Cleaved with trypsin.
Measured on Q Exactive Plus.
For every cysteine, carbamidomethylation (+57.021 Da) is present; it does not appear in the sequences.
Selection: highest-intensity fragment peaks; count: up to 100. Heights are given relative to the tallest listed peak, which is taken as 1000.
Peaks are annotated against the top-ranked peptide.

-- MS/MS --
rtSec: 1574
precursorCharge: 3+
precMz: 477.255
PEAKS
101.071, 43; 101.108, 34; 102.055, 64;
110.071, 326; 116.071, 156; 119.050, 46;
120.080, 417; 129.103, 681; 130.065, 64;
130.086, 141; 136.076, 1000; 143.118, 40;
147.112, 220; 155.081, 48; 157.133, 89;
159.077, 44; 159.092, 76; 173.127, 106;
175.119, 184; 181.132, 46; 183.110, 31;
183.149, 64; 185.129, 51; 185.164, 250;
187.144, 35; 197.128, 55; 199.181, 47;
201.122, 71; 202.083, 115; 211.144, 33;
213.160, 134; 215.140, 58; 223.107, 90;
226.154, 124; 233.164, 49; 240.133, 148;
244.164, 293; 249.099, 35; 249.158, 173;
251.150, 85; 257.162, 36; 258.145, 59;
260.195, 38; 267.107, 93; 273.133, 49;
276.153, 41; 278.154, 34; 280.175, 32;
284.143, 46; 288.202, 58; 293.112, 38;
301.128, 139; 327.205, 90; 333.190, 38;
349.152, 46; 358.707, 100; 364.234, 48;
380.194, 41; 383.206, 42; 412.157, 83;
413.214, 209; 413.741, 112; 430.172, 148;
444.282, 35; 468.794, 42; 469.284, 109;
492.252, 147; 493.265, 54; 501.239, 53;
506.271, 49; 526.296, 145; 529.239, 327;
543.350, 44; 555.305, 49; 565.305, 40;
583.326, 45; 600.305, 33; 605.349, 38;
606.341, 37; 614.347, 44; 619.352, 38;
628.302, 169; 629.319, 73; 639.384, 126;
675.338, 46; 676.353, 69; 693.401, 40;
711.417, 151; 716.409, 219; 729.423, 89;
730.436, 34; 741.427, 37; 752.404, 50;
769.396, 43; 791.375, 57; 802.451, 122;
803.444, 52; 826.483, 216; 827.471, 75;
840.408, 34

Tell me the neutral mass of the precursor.
Mass (neutral) 1428.743 Da, computed as (m/z − 1.00728) × 3.

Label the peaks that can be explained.
m/z 147.112: y(1) +K
m/z 276.153: y(2) +E
m/z 413.214: y(3) +H
m/z 526.296: y(4) +I
m/z 639.384: y(5) +L
m/z 802.451: y(6) +Y
m/z 565.305: y(9)^2 +EVV
m/z 301.128: b(2) +HY
m/z 430.172: b(3) +E
m/z 529.239: b(4) +V
m/z 628.302: b(5) +V
m/z 791.375: b(6) +Y
m/z 129.103: y(1)-H2O
m/z 130.086: y(1)-NH3
m/z 258.145: y(2)-H2O
m/z 412.157: b(3)-H2O
m/z 273.133: a(2)
m/z 364.234: internal LIH
m/z 380.194: internal IHE
m/z 101.108: K immonium
m/z 102.055: E immonium
m/z 110.071: H immonium
m/z 136.076: Y immonium

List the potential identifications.
HYEVVYLIHEK
Assignment confidence: 0.99
Next best: -

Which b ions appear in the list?
b2, b3, b4, b5 and b6.